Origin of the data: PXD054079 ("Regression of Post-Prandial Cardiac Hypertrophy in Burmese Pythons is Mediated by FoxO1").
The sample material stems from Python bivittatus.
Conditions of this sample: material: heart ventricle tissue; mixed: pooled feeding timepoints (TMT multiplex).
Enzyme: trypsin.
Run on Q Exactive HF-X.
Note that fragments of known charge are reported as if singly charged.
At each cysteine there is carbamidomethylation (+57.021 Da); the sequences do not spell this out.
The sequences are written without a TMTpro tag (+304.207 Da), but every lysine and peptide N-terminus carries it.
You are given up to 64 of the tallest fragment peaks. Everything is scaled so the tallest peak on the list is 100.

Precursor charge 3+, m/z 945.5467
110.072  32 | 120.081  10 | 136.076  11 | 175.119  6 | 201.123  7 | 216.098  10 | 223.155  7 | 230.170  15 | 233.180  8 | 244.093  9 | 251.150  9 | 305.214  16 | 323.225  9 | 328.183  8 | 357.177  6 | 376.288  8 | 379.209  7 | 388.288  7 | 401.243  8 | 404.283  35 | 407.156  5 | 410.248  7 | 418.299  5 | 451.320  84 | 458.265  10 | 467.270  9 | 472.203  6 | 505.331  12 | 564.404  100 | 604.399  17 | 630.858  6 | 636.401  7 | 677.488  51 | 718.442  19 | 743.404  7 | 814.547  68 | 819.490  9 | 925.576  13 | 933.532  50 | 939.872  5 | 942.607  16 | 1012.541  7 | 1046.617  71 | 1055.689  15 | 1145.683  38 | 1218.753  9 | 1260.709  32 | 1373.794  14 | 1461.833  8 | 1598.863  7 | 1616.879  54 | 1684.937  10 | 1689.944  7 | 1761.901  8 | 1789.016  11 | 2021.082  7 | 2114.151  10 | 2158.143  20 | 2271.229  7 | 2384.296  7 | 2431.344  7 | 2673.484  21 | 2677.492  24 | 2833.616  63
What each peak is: 110.072 is immonium H, 136.076 is immonium Y, 201.123 is int. TV, 216.098 is int. NT, 223.155 is int. HI-28, 244.093 is int. NE, 251.150 is int. HI, 305.214 is tag ion, 328.183 is int. IVD, 357.177 is int. LNE, 376.288 is a1, 379.209 is int. LQH, 404.283 is b1, 407.156 is int. NEY, 451.320 is y1, 472.203 is int. DLNE, 505.331 is b2, 564.404 is y2, 604.399 is b3, 677.488 is y3, 718.442 is b4, 814.547 is y4, 819.490 is b5, 925.576 is y5-17, 933.532 is b6, 939.872 is prec-17^3, 942.607 is y5, 1046.617 is b7, 1055.689 is y6, 1145.683 is b8, 1218.753 is y7, 1260.709 is b9, 1373.794 is b10, 1461.833 is y9, 1598.863 is b12-18, 1616.879 is b12, 1689.944 is y11, 1789.016 is y12, 2021.082 is b15, 2158.143 is b16, 2271.229 is b17, 2384.296 is b18, 2431.344 is y18
Call: VTVNTNIVDLNEYLQHILK, 99%
Precursor mass error: -0.6 ppm; Explained intensity: 78%; Cleavages seen: 17 of 18; Protein match: Coatomer subunit beta (COPB1, A0A9F2QYQ0); Protein positions: 853-871; Protein's organism: Python bivittatus; Stretches of unproven order: N11-E12